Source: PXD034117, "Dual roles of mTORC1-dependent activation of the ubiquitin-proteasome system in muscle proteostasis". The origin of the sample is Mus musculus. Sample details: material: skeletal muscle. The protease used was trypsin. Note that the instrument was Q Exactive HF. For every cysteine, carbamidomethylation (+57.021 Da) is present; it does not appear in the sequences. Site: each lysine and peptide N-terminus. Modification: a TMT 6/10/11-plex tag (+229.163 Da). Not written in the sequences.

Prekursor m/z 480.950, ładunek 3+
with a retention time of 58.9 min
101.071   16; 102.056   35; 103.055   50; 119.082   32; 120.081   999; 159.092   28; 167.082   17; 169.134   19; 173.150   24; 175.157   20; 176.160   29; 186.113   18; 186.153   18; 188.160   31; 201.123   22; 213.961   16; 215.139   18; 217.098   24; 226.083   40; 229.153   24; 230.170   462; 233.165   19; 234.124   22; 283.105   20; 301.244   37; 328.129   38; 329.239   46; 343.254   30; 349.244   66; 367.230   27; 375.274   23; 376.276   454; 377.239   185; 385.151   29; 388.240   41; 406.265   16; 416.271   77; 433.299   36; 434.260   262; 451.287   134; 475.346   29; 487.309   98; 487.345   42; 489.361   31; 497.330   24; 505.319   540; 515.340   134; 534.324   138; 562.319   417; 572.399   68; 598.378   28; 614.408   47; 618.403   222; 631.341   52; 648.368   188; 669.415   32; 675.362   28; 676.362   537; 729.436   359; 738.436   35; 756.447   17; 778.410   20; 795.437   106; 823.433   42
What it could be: {"FGQNFLEK": 0.99}
Theoretical neutral mass: 1439.8178 Da
Explained intensity: 71%
Backbone bonds with an ion: 7 of 7
Observed mass: 1439.828 Da
Residues whose order the peaks leave open: none
Ions assigned: 101.071 -> immonium Q, 102.056 -> immonium E, 120.081 -> immonium F, 230.170 -> whole tag, 349.244 -> a1, 376.276 -> y1, 377.239 -> b1, 406.265 -> a2, 434.260 -> b2, 487.309 -> y2-H2O, 505.319 -> y2, 534.324 -> a3, 562.319 -> b3, 618.403 -> y3, 648.368 -> a4, 676.362 -> b4, 795.437 -> a5, 823.433 -> b5